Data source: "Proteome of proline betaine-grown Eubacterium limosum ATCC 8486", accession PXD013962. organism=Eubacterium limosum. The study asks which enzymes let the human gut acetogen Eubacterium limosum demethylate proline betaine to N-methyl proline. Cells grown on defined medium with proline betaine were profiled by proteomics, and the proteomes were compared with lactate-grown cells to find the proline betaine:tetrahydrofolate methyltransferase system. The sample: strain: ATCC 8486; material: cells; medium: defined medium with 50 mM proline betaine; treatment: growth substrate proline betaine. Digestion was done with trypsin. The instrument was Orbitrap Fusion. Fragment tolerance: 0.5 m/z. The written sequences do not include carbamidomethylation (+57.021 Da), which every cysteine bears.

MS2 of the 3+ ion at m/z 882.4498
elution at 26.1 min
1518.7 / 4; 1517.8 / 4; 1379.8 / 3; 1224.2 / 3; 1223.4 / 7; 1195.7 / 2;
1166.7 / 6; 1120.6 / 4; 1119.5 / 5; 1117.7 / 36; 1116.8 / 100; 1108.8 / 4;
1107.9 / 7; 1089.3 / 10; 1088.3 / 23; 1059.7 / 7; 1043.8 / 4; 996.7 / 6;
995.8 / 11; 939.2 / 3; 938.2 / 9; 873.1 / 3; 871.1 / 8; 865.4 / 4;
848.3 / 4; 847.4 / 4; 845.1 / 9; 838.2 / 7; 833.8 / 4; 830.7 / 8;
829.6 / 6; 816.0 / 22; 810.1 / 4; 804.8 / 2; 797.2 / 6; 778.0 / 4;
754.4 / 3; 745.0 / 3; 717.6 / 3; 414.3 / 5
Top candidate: LSGGVGGQDSIAAVGVAAHETGHAIQDK 0.90
Error: +2.7 ppm
Backbone bonds with an ion: 10 of 27
Neutral mass: 2644.328 Da
Order not shown by the fragments: S10-I11, A12-V14, G15-K28
What each peak is: 414.3 b5, 717.6 y14(2+), 745.0 y23(3+), 754.4 b9-NH3, 778.0 y24(3+), 838.2 y17(2+), 845.1 y27(3+), 938.2 y19(2+), 995.8 y20(2+), 1059.7 y21(2+), 1088.3 y22(2+), 1116.8 y23(2+), 1195.7 b14-NH3, 1223.4 y26(2+)